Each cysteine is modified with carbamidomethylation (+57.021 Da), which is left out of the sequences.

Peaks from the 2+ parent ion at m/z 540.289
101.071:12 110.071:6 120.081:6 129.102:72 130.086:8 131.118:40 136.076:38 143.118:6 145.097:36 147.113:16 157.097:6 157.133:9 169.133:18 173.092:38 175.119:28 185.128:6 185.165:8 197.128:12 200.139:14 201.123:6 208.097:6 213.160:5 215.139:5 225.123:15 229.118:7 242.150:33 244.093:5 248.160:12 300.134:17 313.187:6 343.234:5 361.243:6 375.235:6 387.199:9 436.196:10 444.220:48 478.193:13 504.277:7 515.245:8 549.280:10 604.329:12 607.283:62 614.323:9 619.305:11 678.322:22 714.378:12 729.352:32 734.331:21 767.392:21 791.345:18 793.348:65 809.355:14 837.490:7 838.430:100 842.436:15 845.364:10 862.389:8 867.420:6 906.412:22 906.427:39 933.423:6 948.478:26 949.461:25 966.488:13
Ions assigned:
147.113: y1+
248.160: y2+
361.243: y3+
604.329: y5+
767.392: y6+
838.430: y7+
966.488: y8+
242.150: b2+
313.187: b3+
129.102: y1-H2O+
130.086: y1-NH3+
343.234: y3-H2O+
948.478: y8-H2O+
949.461: y8-NH3+
225.123: b2-NH3+
478.193: internal AYNE
101.071: immonium Q
136.076: immonium Y
Interpretation: LQAYNEITK
Reliability: 0.99
PTMs: none; Elemental formula: C48H78N12O16; Theoretical neutral mass: 1078.5659 Da; Intensity explained: 36%; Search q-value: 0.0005; Stretches of unproven order: N5-E6

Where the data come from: The biological source of the sample is Nicotiana benthamiana. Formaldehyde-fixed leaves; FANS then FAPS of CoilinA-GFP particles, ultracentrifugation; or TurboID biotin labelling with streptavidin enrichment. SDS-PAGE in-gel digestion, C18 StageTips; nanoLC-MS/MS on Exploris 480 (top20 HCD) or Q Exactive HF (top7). The sample: material: leaf nuclear fractions and isolated Cajal bodies; extract: fluorescence-activated sorted nuclei and particles, crosslink reversed; method: label-free, Orbitrap Exploris 480, top20 HCD; pooled peak list. Digest: trypsin. Multiply charged fragments may be listed at their singly charged m/z, since the data were charge-deconvoluted.